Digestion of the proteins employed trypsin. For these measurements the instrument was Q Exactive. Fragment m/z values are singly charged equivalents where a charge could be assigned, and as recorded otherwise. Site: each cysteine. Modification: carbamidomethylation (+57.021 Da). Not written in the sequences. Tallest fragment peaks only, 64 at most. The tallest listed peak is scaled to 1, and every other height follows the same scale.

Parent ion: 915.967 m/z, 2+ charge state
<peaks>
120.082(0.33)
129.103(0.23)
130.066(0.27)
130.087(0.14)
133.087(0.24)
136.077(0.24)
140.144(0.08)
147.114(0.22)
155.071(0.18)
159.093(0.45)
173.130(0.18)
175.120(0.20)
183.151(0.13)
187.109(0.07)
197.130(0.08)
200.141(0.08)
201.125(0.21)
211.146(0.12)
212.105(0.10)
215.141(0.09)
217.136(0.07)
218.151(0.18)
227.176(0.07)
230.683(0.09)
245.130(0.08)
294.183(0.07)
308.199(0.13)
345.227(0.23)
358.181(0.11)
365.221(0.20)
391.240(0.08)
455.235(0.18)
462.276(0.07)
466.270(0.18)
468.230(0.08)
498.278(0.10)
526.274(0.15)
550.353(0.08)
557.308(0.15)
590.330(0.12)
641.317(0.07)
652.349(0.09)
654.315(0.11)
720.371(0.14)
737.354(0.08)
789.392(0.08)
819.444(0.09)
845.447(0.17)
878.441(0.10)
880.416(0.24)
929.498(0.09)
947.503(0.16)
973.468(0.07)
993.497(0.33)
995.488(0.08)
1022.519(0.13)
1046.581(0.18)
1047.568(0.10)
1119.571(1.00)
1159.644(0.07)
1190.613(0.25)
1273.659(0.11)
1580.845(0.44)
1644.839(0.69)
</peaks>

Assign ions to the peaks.
147.114 y1; 218.151 y2; 365.221 y3; 466.270 y4; 652.349 y5; 1022.519 y8; 1119.571 y9; 1190.613 y10; 1644.839 y14; 187.109 b2; 129.103 y1-H2O; 130.087 y1-NH3; 200.141 y2-H2O; 201.125 y2-NH3; 1580.845 y14-CH4SO; 308.199 internal-PPL; 358.181 internal-PLM[Oxidation]; 455.235 internal-PPLM[Oxidation]; 468.230 internal-PPCI; 526.274 internal-PPLM[Oxidation]A; 654.315 internal-PPCIW; 120.082 imm F; 159.093 imm W

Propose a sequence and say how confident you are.
VSPPLM[Oxidation]APPCIWTFAK
Probability: 99%

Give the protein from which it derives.
Protein TMED8 (TMED8, Q6PL24), residues 152 to 167.